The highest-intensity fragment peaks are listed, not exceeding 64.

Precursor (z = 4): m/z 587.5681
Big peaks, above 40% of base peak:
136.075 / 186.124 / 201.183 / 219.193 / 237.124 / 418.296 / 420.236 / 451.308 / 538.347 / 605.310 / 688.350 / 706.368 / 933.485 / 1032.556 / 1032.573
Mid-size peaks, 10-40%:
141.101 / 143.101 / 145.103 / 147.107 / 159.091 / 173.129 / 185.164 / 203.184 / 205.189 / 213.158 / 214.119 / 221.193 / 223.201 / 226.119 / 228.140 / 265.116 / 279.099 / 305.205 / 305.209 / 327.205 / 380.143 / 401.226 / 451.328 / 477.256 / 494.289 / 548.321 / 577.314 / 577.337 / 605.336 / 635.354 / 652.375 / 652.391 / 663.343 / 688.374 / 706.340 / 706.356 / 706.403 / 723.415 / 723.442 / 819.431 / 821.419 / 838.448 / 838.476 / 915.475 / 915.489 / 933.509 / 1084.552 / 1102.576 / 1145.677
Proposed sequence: (+304.21)-N(+0.98)GQTLNVLVTYDANSK(+304.21) at M+1 (0.65); else (+304.21)-DGQTLNVLVTYDANSK(+304.21) at M+1 (0.25)
Observed mass: 2346.243 Da (M+1 peak)
Annotation for the leading candidate: 688.350 b4-H2O, 605.310 b3, 420.236 b1, 706.368 b4, 933.485 b6, 538.347 y2, 136.075 imm. Y, 451.308 y1, 1032.556 b7, 186.124 int NV-CO, 305.209 intact tag, 380.143 int TYD, 185.164 int VL-CO, 477.256 b2, 214.119 int NV, 652.391 y3, 819.431 b5, 838.448 y5, 706.403 y4-NH3, 213.158 int VL, 821.419 y5-NH3, 635.354 y3-NH3, 915.489 b6-H2O, 577.314 a3, 1102.576 y7, 723.442 y4, 265.116 int TY, 1084.552 y7-H2O

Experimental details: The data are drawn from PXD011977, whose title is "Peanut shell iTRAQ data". The analysed material came from Arachis hypogaea. Sample details: run type: fraction series; material: shell; extract: high-pH reversed-phase peptide fraction; itraq channels: mixed treatment conditions. enzyme=trypsin. Acquisition was done on TripleTOF 5600.